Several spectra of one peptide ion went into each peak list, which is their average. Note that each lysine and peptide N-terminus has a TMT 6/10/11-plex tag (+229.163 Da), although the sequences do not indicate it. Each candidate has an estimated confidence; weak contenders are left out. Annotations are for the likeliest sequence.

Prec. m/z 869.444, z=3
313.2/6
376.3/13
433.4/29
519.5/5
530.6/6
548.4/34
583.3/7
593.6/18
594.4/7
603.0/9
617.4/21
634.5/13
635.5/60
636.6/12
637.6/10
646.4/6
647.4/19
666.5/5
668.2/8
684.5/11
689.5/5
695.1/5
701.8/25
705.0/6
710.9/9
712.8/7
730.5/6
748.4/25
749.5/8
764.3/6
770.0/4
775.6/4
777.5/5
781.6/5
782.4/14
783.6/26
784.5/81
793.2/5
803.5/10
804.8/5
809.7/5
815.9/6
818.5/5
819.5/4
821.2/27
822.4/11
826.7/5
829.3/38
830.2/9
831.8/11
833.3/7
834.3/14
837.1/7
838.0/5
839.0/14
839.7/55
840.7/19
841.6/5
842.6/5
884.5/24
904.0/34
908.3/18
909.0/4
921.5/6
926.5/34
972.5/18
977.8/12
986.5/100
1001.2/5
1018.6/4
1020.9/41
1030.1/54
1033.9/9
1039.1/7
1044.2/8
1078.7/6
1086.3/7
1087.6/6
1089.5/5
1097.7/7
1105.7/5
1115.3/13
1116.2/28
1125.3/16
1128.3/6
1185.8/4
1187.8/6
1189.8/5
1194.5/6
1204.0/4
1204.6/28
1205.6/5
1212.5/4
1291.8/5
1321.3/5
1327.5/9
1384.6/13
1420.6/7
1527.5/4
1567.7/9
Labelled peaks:
376.3,y1 +K
433.4,y2 +G
548.4,y3 +D
635.5,y4 +S
782.4,y5 +F
839.7,y6 +G
926.5,y7 +S
519.5,b3 +M[+15.9949]AA
647.4,b4 +Q
748.4,b5 +T
1018.6,b8 +VGN
1105.7,b9 +S
1204.6,b10 +V
603.0,b10^2
1291.8,b11 +S
646.4,b11^2
710.9,b12^2 +E
1567.7,b13 +F
784.5,b13^2
884.5,b15^2 +LS
986.5,b17^2 +GF
1030.1,b18^2 +S
1116.2,b20^2 +DG
617.4,y4-H2O
904.0,b16-H2O^2
1020.9,b18-H2O^2
701.8,y11^2 or b12-H2O^2
636.6,y4 M+1
749.5,b5 M+1
840.7,y6 M+1
1205.6,b10 M+1
Call: M[+15.9949]AAQTVGNSVSEFLSGFSDGK
Confidence: 0.99
Chemical formula: C107[13C]8H182N26[15N]2O38S | Matched intensity: 58% | Backbone bonds with an ion: 16 of 20

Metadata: The sample derives from Zea mays. Fragmentation: CID. Low-resolution MS/MS; allow 0.5 m/z on fragment masses.